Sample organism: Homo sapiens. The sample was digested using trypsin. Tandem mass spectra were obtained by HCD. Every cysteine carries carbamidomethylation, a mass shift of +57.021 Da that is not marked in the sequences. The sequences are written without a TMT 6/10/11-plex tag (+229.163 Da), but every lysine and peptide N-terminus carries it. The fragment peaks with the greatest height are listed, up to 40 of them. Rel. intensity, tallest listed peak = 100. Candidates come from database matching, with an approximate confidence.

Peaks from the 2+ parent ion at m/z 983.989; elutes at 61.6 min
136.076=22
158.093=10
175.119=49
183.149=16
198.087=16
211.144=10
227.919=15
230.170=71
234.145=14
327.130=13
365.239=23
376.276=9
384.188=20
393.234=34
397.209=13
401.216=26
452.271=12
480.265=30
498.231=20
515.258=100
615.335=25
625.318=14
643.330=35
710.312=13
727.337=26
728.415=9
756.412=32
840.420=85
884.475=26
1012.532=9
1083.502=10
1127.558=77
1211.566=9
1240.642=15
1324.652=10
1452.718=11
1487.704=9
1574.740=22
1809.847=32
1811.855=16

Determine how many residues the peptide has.
Number of residues: 14.

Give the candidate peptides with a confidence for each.
YSYLQQDLPDNPER (confidence 0.99)

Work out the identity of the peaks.
y1 175.119
y3 401.216
y4 515.258
y6 727.337
y7 840.420
y9 1083.502
y10 1211.566
y11 1324.652
y12 1487.704
y13 1574.740
b1 393.234
b2 480.265
b3 643.330
b4 756.412
b5 884.475
b6 1012.532
b7 1127.558
b8 1240.642
b10 1452.718
y1-NH3 158.093
y3-NH3 384.188
y4-NH3 498.231
y6-NH3 710.312
b3-H2O 625.318
a1 365.239
a2 452.271
a3 615.335
a4 728.415
LP-CO internal 183.149
LP internal 211.144
PDN internal 327.130
immonium Y 136.076
tag ion 230.170

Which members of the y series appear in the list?
y1, y3, y4, y6, y7, y9, y10, y11, y12 and y13.

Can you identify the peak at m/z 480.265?
That's b2 at m/z 480.265, in other words the first 2 residues (YS), charge 1+.